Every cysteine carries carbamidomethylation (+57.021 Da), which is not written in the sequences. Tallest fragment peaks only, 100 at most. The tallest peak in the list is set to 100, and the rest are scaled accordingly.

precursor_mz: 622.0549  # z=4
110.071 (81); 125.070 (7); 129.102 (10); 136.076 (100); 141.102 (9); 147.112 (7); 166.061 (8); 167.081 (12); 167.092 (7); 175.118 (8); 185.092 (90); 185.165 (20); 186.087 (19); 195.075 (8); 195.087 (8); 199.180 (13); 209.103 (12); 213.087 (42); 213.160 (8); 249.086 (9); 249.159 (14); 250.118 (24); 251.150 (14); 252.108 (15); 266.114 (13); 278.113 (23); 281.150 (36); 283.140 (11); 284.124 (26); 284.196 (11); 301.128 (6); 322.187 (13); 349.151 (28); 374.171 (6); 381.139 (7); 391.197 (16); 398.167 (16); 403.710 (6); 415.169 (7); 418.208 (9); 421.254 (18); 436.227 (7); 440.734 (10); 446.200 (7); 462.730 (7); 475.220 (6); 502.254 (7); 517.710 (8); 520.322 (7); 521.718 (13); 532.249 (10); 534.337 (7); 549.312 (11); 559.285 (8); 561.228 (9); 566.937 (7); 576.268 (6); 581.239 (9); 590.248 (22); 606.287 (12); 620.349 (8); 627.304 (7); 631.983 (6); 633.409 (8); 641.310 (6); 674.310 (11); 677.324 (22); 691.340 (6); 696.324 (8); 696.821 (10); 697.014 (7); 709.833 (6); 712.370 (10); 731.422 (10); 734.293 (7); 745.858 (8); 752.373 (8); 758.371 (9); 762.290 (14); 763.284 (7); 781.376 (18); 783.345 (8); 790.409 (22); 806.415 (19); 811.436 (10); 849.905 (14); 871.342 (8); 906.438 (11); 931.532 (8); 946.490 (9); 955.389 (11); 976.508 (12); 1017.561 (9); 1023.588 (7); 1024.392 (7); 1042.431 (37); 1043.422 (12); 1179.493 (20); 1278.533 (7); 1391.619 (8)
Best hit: DPANYILHAVLVHSGDNHGGHYV [99%]
Modified residues: none
Elemental formula: C111H161N33O33
Error: -1.2 ppm
Intensity explained: 68%
Explained peaks:
ion	m/z
Imm-Y	136.08
a2	185.09
Imm-H	110.07
b2	213.09
y10	1042.43
y2	281.15
internal-ANY	349.15
b3	284.12
internal-NY-CO	250.12
internal-NY	278.11
y11++	590.25
y11	1179.49
internal-VL-CO	185.17
internal-AN	186.09
y15++	781.38
internal-LHAV	421.25
b4	398.17
internal-NYI	391.20
internal-NH	252.11
y16++	849.91
internal-LH	251.15
internal-LHA	322.19
b3-H2O	266.11
y10++	521.72
internal-HA	209.10
internal-AVL	284.20
b6	674.31
y9	955.39
y17++	906.44
internal-PAN	283.14
y5	532.25
y13++ isotope	696.82
y3	418.21
b5	561.23
y21+++	758.37
y11-H2O++	581.24
y13	1391.62
y13++	696.32
internal-HG	195.09
y14++	745.86
y7	783.35
internal-VL	213.16
internal-PANYI	559.29
b2-H2O	195.08
b8++	462.73
internal-PANY	446.20
internal-GGHY	415.17
internal-HG-CO	167.09
y16+++	566.94
b4-NH3	381.14
internal-HY	301.13

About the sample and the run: Organism of origin: Homo sapiens. Recorded for this sample: clinical group: histologically normal; time: adult; material: B cells; extract: basic reversed-phase peptide fractionation; method: basic reversed-phase fractionation, LTQ Orbitrap Elite; fraction: 03. Fragmentation method: HCD.